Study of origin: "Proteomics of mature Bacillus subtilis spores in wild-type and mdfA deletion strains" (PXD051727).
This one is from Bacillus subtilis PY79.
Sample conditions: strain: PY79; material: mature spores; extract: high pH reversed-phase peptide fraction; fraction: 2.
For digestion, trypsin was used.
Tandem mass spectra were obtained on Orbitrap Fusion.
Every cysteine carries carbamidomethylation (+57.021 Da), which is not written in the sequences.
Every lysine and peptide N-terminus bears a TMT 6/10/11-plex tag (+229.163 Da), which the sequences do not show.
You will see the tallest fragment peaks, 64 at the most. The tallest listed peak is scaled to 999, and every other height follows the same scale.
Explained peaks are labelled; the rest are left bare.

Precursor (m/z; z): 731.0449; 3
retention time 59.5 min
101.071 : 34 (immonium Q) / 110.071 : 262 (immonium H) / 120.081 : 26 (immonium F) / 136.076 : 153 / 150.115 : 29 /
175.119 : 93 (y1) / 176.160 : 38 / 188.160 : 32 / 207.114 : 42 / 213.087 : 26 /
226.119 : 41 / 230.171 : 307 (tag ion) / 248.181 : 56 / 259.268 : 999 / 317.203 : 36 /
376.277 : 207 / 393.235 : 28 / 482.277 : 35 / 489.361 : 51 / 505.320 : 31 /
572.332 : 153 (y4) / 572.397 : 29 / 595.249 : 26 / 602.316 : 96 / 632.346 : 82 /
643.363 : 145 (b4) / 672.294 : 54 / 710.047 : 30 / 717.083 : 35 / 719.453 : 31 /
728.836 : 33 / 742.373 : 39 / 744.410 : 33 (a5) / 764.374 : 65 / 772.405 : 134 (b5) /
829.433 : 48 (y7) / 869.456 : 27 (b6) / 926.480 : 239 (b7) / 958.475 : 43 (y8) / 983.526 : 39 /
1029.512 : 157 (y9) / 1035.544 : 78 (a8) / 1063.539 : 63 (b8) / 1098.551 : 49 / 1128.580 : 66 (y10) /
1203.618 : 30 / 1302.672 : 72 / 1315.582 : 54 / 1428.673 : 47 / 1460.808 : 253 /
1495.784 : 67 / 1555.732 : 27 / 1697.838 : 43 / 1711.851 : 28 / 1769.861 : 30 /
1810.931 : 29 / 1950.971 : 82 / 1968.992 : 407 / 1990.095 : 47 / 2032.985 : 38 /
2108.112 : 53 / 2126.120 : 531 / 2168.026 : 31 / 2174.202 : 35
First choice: LQGDEPGHVAEAADHIFR
Confidence: 0.99
Could also be: none in contention
Formula: C93[13C]4H148N27[15N]O30 | Precursor mass error: +4.9 ppm | Matched intensity: 31% | Bonds covered: 10 of 17 | Protein match: Galactose-1-phosphate uridylyltransferase (galT, P39575) | Species: Bacillus subtilis | Measured neutral mass: 2190.113 Da | Order not fixed by the main ion series: L1-D4, A12-D14, H15-F17